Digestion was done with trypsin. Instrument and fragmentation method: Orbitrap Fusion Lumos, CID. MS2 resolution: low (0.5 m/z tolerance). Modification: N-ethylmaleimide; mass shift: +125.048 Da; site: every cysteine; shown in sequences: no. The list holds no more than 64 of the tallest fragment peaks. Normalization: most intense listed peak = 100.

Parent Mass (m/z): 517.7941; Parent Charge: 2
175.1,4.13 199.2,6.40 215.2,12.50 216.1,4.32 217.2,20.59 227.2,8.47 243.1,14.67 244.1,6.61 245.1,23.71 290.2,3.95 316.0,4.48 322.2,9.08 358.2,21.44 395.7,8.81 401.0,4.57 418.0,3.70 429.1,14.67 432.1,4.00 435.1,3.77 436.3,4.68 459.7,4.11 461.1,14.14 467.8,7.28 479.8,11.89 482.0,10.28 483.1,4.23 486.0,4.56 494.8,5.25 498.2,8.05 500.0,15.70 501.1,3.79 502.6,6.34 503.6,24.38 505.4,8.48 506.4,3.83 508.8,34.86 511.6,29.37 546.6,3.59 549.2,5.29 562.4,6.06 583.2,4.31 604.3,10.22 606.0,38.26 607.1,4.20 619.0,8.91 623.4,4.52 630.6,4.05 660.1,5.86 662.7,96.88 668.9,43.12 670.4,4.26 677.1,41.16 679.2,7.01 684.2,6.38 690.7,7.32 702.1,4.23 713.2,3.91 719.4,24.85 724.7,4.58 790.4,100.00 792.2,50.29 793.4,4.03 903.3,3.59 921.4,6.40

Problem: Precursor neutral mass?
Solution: 1033.574 Da, the result of (m/z minus 1.00728) times 2.

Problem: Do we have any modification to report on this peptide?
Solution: No, nothing to report.

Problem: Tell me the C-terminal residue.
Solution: Arginine (R).

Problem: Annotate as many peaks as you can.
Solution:
- y1, 175.1
- a2, 217.2
- b2-H2O, 227.2
- b2, 245.1
- y2, 322.2
- b3, 358.2
- y7²⁺, 395.7
- b4, 429.1
- y3, 435.1
- prec-H2O²⁺, 508.8
- y4, 549.2
- b6-NH3, 583.2
- y5, 606.0
- y5 M+1, 607.1
- y6, 677.1
- y7, 790.4
- y8, 903.3

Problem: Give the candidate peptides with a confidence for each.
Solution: MLLAGNLFR (prob. 0.99)

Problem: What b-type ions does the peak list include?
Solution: b2, b3 and b4.

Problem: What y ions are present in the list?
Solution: y1, y2, y3, y4, y5, y6, y7 and y8.

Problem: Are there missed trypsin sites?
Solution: It has none.